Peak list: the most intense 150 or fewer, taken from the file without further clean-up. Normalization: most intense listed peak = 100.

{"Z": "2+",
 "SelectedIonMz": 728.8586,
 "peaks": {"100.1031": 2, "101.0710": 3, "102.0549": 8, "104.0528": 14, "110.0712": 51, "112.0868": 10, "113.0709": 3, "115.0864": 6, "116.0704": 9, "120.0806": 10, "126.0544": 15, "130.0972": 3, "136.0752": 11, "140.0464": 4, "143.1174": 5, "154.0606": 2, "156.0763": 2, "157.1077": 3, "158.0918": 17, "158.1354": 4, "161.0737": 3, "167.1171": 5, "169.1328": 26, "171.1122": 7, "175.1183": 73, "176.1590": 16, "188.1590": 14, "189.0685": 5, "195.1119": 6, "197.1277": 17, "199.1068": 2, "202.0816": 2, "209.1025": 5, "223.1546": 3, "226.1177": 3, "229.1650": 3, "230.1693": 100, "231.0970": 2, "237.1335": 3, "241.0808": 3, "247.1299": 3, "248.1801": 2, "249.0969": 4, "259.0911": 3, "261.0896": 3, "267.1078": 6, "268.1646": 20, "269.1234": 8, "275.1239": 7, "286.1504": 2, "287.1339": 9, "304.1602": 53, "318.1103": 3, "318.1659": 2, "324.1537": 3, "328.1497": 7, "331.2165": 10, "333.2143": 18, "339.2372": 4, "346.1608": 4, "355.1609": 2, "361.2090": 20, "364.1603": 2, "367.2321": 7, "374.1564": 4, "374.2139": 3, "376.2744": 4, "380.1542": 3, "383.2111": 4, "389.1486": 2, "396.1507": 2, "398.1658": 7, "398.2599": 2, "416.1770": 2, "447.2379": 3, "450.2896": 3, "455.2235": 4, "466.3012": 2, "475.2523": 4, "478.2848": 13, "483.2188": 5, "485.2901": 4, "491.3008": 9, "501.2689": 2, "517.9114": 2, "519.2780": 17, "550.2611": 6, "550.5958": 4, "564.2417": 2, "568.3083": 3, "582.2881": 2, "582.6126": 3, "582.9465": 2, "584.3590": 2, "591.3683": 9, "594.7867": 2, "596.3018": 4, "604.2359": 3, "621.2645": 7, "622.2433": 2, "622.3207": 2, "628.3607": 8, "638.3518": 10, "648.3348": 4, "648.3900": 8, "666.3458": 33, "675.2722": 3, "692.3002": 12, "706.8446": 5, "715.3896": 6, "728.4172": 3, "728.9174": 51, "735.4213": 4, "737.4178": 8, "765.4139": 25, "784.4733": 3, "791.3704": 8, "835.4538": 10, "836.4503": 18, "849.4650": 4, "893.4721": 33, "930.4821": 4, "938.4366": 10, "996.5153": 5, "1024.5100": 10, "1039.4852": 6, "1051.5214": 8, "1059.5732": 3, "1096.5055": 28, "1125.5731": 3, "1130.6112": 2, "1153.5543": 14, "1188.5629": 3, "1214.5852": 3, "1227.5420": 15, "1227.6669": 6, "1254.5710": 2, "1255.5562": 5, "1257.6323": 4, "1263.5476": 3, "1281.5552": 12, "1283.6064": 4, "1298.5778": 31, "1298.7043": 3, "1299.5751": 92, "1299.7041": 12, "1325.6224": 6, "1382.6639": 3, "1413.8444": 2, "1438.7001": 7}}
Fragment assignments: immonium E 102.0549; immonium M 104.0528; immonium R-17 112.0868; immonium F 120.0806; y1-18 157.1077; y1-17 158.0918; y1 175.1183; tag ion 230.1693; y2-18 286.1504; y2-17 287.1339; y2 304.1602; int. GME 318.1103; a1 333.2143; b1 361.2090; int. AGME 389.1486; y3-17 416.1770; b3-18 501.2689; b3 519.2780; y4 564.2417; y5-17 604.2359; y5 621.2645; a4 638.3518; b4-18 648.3348; b4 666.3458; y6-17 675.2722; y6 692.3002; a5 737.4178; b5 765.4139; y7 791.3704; b6 836.4503; b7 893.4721; y8 938.4366; a8 996.5153; b8 1024.5100; y9 1039.4852; y10 1096.5055; b9 1153.5543
What it could be:
#1 [TMT6plex]-MGTFVAGMEER | 0.99
Mods: a TMT 6/10/11-plex tag on the N-terminus; Chemical formula: C59[13C]4H102N15[15N]O19S2; Calculated monoisotopic mass: 1455.7053 Da; Error: -1.8 ppm; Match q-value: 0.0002; Protein: COP9 signalosome complex subunit 5 (NEMVEDRAFT_v1g182399, A7RVE8); Protein's organism: Nematostella vectensis; Measured neutral mass: 1455.703 Da; Residues whose order the peaks leave open: none

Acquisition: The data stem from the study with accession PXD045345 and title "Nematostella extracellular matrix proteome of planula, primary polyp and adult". The material is from Nematostella vectensis. Sample details: material: decellularized mesoglea (extracellular matrix). Proteolysis was carried out with trypsin. MS/MS acquired on Q Exactive.